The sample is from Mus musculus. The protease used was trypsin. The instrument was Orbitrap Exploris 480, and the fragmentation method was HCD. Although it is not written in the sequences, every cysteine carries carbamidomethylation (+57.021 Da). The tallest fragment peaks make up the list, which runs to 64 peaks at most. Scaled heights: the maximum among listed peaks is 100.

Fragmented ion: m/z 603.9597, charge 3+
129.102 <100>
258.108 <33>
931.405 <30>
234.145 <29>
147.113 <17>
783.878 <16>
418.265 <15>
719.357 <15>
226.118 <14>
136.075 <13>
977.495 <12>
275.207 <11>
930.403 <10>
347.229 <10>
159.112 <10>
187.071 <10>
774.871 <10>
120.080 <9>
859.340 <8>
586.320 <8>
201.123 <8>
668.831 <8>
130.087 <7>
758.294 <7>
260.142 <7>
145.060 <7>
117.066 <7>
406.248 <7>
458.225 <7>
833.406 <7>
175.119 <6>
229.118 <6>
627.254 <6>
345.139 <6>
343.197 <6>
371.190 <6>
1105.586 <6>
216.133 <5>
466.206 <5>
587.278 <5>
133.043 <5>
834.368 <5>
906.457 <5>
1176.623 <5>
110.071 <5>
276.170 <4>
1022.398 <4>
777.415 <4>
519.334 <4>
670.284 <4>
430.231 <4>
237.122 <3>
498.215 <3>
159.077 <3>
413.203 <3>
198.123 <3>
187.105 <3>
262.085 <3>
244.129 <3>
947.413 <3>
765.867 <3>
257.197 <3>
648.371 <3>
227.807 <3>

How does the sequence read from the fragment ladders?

The precursor's neutral mass is 1808.857 Da, given m/z 603.9597 and charge 3+.

y ladder, read from the C-terminal end, beginning with water plus a proton (19.018):
y1 147.113: +128.095 = K
y2 275.207: +128.094 = K
y3 406.248: +131.041 = M
y4 519.334: +113.086 = L/I
y5 648.371: +129.037 = E
y6 777.415: +129.044 = E
y7 906.457: +129.042 = E
y8 977.495: +71.038 = A
y9 1105.586: +128.091 = K
y10 1176.623: +71.037 = A
From the last y ion to the intact peptide (MH+): 633.24 = a stretch that the mass alone does not identify

The b series is read from the N-terminus and starts from a proton (1.007):
b2 145.060: +144.053 = a gap that fits G + S (order open)
b3 244.129: +99.069 = V

Joining the ladders at b 244.129 and y 1176.623: 390.12 = a stretch that the mass alone does not identify

Together the steps give <144.053>V<390.12>AKAEEELMKK, with each open stretch written as its mass. Leu and Ile weigh the same, so both are written L.

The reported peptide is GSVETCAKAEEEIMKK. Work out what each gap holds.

Gap 144.053 -> GS (144.053)
Gap 390.12 -> ETC[Carbamidomethyl] (390.121)
Peptide mass: 1808.865 Da (calculated).

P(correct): 99%
Fragment annotation: a2 117.07, y1-H2O 129.10, y1-NH3 130.09, imm. C(cam) 133.04, b2 145.06, y1 147.11, a3 216.13, b3-H2O 226.12, b3 244.13, y2-H2O 257.20, y2 275.21, y3 406.25, internal-KAEE 458.23, y4 519.33, y5 648.37, y11 2+ 668.83, y12 2+ 719.36, y13-H2O 2+ 774.87, y6 777.42, y13 2+ 783.88, y14 2+ 833.41, y7 906.46, y8 977.50, y9 1105.59, y10 1176.62